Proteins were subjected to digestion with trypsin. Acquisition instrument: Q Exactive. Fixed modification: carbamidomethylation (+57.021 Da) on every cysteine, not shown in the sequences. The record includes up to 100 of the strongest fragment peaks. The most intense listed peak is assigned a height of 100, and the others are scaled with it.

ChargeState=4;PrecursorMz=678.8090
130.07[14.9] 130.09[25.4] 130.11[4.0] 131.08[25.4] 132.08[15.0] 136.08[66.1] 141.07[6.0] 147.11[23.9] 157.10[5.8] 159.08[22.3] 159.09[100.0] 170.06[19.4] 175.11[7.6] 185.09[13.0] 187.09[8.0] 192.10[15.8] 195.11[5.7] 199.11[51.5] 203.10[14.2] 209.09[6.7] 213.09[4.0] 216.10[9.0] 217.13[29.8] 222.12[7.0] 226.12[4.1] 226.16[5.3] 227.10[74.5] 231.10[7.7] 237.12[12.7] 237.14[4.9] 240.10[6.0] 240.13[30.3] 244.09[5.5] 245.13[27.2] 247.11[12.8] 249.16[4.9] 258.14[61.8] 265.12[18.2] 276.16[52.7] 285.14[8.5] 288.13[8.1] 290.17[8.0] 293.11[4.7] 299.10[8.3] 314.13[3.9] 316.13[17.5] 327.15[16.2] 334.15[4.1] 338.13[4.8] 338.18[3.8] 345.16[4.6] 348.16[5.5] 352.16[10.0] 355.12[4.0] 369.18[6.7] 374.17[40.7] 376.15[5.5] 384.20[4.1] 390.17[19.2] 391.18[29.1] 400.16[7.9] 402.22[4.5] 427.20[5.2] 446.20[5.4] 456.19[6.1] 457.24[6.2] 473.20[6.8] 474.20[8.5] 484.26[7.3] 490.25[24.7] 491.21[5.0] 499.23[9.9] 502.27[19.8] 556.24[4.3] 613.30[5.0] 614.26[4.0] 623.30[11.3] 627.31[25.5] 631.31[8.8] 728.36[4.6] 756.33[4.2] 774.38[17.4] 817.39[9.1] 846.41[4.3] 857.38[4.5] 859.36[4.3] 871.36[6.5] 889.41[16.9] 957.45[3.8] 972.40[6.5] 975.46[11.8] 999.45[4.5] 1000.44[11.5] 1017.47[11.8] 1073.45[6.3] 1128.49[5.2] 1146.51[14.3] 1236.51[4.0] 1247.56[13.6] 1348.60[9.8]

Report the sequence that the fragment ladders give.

The 4+ precursor ion, m/z 678.8090, has neutral mass 2711.207 Da.

y ladder as read from the C-terminus, with water plus a proton (19.018) as the base:
y1 147.11: +128.09 = K
y2 276.16: +129.05 = E
y3 391.18: +115.02 = D
y4 490.25: +99.07 = V
y5 627.31: +137.06 = H
y6 774.38: +147.07 = F
y7 889.41: +115.03 = D
y8 1017.47: +128.06 = Q
y9 1146.51: +129.04 = E
y10 1247.56: +101.05 = T
y11 1348.60: +101.04 = T
End of the y ladder to MH+: 1363.61 = an unread stretch

b ladder as read from the N-terminus, with a proton (1.007) as the base:
b2 159.08: +158.07 = a mass that would fit A + S, or G + T
b3 345.16: +186.08 = W
b4 474.20: +129.04 = E
b ion 846.41: +372.21 = an unread stretch
b ion 975.46: +129.05 = E

b 975.46 plus y 1348.60 differs from the neutral mass plus two protons by 389.16 = an unread stretch

That gives [158.07]WE[372.21]E[389.16]TTEQDFHVDEK; these steps do not settle the rest.

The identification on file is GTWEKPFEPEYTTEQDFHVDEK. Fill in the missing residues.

- GT: calculated 158.069, observed 158.07
- KPF: calculated 372.216, observed 372.21
- PEY: calculated 389.159, observed 389.16
Whole peptide: calculated 2711.203 Da, measured 2711.207.

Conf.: confident
Fragment assignments: 159.09 is imm W; 227.10 is EP internal; 136.08 is imm Y; 258.14 is y2-H2O; 276.16 is y2; 199.11 is EP-CO internal; 374.17 is PFE internal; 217.13 is PF-CO internal; 391.18 is y3; 245.13 is PF internal; 627.31 is y5; 130.09 is y1-NH3; 131.08 is a2; 490.25 is y4; 147.11 is y1; 159.08 is b2; 502.27 is EKPF internal; 390.17 is PEY internal; 265.12 is YT internal; 316.13 is WE internal; 774.38 is y6; 889.41 is y7; 327.15 is b3-H2O; 1146.51 is y9; 203.10 is TT internal; 1247.56 is y10; 185.09 is TT-H2O internal; 247.11 is YT-H2O internal; 237.12 is YT-CO internal; 1017.47 is y8; 975.46 is b8; 1000.44 is y8-NH3; 352.16 is HVD internal; 499.23 is DFHV internal; 1348.60 is y11; 285.14 is FH internal; 474.20 is b4; 288.13 is TW internal; 187.09 is y3-H2O(2+); 400.16 is DFH internal; 231.10 is TE internal; 175.11 is TT-CO internal; 209.09 is EP-H2O internal; 456.19 is b4-H2O; 141.07 is b2-H2O; 244.09 is QD internal; 446.20 is a4; 226.16 is KP internal; 1128.49 is y9-H2O; 491.21 is PEYT internal; 237.14 is HV internal; 293.11 is EY internal; 345.16 is b3; 999.45 is y8-H2O; 846.41 is b7; 756.33 is y12(2+); 384.20 is FHV internal; 213.09 is TE-H2O internal; 957.45 is b8-H2O